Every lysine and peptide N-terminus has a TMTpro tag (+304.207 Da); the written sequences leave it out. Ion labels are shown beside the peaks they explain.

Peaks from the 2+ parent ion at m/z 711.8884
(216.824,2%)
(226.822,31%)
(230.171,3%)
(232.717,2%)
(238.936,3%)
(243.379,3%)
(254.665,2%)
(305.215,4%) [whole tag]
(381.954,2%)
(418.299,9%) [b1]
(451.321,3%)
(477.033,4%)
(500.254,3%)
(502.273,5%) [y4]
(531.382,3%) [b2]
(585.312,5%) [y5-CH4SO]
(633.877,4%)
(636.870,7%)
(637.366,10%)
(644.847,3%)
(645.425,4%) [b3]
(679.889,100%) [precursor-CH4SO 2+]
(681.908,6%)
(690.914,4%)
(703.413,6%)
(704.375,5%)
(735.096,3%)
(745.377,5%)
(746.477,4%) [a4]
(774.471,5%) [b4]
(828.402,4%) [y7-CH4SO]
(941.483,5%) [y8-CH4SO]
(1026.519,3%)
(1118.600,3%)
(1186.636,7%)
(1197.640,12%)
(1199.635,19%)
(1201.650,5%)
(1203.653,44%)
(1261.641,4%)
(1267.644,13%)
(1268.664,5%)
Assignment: LLNEM[+15.9949]AQQR [90%]
Theoretical neutral mass: 1421.7621 Da; Precursor error: +0.1 ppm; Matched intensity: 39%; Bonds covered: 5 of 8; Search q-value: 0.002; Stretches of unproven order: A6-R9

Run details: The protease here was trypsin. MS/MS acquired on Orbitrap Fusion Lumos.